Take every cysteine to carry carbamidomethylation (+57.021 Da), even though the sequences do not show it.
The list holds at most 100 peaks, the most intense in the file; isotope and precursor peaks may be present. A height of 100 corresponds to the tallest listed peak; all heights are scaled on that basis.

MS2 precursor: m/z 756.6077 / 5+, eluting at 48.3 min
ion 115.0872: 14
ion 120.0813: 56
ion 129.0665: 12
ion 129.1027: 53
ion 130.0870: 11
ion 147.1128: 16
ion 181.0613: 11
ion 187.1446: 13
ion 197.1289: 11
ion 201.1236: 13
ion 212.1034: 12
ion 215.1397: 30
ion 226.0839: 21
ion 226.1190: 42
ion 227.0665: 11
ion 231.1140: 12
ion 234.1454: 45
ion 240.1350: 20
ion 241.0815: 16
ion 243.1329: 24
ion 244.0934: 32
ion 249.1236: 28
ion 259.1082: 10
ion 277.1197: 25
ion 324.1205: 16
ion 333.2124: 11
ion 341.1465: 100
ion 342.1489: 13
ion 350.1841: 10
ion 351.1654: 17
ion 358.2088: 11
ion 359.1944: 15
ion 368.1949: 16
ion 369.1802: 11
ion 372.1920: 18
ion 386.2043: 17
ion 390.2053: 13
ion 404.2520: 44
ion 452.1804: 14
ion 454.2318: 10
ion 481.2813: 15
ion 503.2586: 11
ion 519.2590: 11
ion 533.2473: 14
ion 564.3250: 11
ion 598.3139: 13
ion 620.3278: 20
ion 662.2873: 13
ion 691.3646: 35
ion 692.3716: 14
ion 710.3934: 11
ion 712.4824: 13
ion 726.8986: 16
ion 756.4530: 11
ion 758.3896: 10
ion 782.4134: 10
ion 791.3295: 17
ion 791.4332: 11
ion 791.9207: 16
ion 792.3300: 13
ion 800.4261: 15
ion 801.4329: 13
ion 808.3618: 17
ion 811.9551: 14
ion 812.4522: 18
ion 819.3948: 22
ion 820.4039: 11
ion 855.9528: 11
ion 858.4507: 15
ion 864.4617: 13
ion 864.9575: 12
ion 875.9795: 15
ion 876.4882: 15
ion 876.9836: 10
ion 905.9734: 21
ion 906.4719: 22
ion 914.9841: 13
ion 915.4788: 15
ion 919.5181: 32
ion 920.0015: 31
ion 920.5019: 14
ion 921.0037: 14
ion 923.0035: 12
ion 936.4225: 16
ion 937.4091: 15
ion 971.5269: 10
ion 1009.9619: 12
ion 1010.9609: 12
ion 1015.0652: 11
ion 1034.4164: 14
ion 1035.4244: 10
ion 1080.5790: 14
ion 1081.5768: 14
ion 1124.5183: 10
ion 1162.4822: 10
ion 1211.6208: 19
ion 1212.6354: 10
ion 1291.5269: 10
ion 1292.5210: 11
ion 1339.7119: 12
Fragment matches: 120.0813 (Imm-F); 129.1027 (y1-H2O); 130.0870 (y1-NH3); 147.1128 (y1); 234.1454 (y2); 249.1236 (a2); 259.1082 (b2-H2O); 277.1197 (b2); 333.2124 (y3); 359.1944 (TLSG internal); 372.1920 (b3-H2O); 386.2043 (VGTQ internal); 390.2053 (b3); 404.2520 (y4); 620.3278 (y6); 691.3646 (y7); 692.3716 (y7 isotope); 726.8986 (y13 2+); 758.3896 (b6-H2O); 791.4332 (b14-H2O 2+); 791.9207 (b14-NH3 2+); 800.4261 (b14 2+); 811.9551 (y15 2+); 812.4522 (y15 2+ isotope); 855.9528 (b15-NH3 2+); 864.4617 (b15 2+); 864.9575 (b15 2+ isotope); 875.9795 (y17 2+); 876.4882 (y17 2+ isotope); 876.9836 (y17 2+ 2nd isotope); 905.9734 (b16-H2O 2+); 906.4719 (b16-H2O 2+ isotope); 914.9841 (b16 2+); 915.4788 (b16 2+ isotope); 919.5181 (y18 2+); 971.5269 (b17 2+); 1080.5790 (y10); 1081.5768 (y21-H2O 2+); 1211.6208 (y11); 1339.7119 (y12)
Best match: EFLEKEELPRAVGTQTLSGAGLLKMFNKATDAVSK
Probability: 0.99
Molecular formula: C167H276N44O53S; Theoretical neutral mass: 3777.9975 Da; Intensity explained: 45%; Cleavages seen: 18 of 34; Source protein: Sorting nexin-1 (SNX1, Q13596); Species: Homo sapiens; Observed mass: 3778.002 Da

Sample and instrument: Sample source (organism): Homo sapiens. The protein sample was treated with trypsin for digestion. Fragmentation was carried out by HCD.